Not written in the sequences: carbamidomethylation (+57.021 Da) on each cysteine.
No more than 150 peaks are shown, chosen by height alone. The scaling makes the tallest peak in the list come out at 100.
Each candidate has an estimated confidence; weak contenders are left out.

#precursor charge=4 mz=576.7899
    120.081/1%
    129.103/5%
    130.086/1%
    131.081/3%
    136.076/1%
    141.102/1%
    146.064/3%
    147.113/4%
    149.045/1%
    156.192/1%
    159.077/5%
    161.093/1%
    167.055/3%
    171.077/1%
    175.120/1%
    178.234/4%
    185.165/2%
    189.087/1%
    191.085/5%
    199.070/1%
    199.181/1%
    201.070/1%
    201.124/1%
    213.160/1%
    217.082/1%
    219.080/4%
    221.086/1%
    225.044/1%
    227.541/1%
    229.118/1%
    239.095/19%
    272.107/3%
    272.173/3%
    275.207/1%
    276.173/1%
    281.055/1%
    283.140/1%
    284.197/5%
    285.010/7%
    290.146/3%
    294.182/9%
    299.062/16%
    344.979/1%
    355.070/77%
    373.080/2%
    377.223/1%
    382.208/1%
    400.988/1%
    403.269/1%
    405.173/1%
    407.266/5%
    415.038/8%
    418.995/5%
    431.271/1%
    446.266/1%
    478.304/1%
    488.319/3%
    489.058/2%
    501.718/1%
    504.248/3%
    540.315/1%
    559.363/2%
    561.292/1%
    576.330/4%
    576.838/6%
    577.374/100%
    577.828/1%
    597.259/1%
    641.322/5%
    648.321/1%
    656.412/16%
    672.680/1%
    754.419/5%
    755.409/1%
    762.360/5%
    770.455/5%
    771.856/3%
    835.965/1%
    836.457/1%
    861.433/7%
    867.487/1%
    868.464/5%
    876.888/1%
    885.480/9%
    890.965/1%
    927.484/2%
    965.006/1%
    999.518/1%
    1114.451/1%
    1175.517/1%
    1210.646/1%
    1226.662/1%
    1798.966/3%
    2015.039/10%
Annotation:
147.11,y1 +K
275.21,y2 +K
488.32,y4 +NV
559.36,y5 +A
656.41,y6 +P
770.46,y7 +N
885.48,y8 +D
1226.66,y11 +DLL
1798.97,y16
2015.04,y18 +SE
219.08,b2 +MS
597.26,b11(2+)
129.10,y1-H2O
130.09,y1-NH3
377.22,y7-NH3(2+)
868.46,y8-NH3
890.97,y16-H2O(2+)
999.52,y18-NH3(2+)
201.07,b2-H2O
272.11,b3-H2O
191.09,a2
283.14,int. NPA
382.21,int. PANV
Best match: MSASEEDSKIDLLDNPANVKK - 99%
Monoisotopic mass: 2303.1315 Da
Explained intensity: 18%
Bonds covered: 12 of 20

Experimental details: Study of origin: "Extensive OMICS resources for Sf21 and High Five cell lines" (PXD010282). The study's record names Spodoptera frugiperda and Trichoplusia ni. Conditions of this sample: strain: High Five; material: cells; extract: tryptic peptides, high pH reversed-phase prefractionated; method: MaxQuant Andromeda peak list, HCD FTMS. Enzymatic digestion was performed using trypsin. These are deconvoluted peaks, so an ion of higher charge, the precursor included, can appear at its 1+ m/z.